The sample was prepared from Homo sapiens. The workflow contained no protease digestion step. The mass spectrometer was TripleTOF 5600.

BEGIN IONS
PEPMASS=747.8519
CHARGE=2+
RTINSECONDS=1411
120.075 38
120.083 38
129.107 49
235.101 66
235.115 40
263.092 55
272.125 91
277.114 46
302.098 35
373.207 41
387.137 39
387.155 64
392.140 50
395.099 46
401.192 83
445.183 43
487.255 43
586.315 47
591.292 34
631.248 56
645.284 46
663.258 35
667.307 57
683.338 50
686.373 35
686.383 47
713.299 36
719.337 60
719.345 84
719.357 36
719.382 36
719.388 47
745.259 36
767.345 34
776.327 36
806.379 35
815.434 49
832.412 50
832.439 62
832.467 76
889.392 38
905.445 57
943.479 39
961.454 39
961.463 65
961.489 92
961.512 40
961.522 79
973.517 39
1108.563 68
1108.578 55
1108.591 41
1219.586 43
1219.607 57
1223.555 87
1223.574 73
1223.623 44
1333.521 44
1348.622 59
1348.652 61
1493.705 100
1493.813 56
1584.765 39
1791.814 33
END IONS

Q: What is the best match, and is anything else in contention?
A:
1. GDVDFEIKSLDEQ (prob. 99%)

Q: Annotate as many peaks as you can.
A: 719.357 is y6; 832.439 is y7 +I; 961.489 is y8 +E; 1108.563 is y9 +F; 1223.574 is y10 +D; 719.337 is y12^2 +DV; 272.125 is b3 +GDV; 387.155 is b4 +D; 663.258 is b6 +FE; 776.327 is b7 +I; 1219.586 is b11; 1348.622 is b12 +E; 815.434 is y7-NH3; 943.479 is y8-H2O; 392.140 is int. DFE; 120.083 is F immonium

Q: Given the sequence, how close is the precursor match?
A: Calculated m/z: 747.8516; error: +0.5 ppm.

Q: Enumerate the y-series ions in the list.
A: y6, y7, y8, y9, y10 and y12.

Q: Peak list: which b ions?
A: b3, b4, b6, b7, b11 and b12.

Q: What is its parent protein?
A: Phospholipid scramblase 1 (PLSCR1, O15162), residues 241 to 253.